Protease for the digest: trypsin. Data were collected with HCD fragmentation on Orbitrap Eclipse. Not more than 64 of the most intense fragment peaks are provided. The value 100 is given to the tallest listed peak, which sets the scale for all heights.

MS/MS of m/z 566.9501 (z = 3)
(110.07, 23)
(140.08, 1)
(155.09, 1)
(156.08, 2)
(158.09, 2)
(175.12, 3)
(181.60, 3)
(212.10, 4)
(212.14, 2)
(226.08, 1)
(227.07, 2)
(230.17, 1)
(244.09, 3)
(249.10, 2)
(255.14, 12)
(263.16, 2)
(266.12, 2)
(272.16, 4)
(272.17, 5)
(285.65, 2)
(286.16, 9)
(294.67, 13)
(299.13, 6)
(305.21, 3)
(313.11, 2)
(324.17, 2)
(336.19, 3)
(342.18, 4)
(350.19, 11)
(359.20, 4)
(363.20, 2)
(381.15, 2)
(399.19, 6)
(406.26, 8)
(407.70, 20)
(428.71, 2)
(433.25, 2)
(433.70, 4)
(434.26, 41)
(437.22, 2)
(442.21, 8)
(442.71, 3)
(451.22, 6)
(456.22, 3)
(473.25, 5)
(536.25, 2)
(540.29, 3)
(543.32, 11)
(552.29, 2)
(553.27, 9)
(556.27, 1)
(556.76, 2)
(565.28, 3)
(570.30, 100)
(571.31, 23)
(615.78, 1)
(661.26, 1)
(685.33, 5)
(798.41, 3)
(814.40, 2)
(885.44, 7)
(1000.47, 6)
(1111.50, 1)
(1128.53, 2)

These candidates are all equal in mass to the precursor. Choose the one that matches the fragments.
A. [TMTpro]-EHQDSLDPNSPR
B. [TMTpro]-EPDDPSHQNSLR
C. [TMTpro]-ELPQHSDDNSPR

Best fit: A
The number of matched b and y ions is 19 for A, 2 for B and 5 for C.

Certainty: high, 99%
Fragment annotation:
570.30 y5
434.26 b1
110.07 Imm-H
571.31 b2
407.70 b4++
255.14 y2-NH3
543.32 a2
350.19 b3++
286.16 b2++
553.27 y5-NH3
442.21 b5-H2O++
406.26 a1
885.44 y8
451.22 b5++
1000.47 y9
399.19 b4-NH3++
299.13 PNS internal
685.33 y6
473.25 y4
272.17 y2
212.10 PN internal
342.18 y3-NH3
359.20 y3
175.12 y1
565.28 b7++
798.41 y7
305.21 cleaved tag
456.22 y4-NH3
244.09 QD internal
442.71 b5-NH3++
285.65 y5++
266.12 HQ internal
552.29 y5-H2O
556.76 b7-NH3++
381.15 HQD internal
1128.53 y10
814.40 b4
158.09 y1-NH3
556.27 b7-H2O++
1111.50 y10-NH3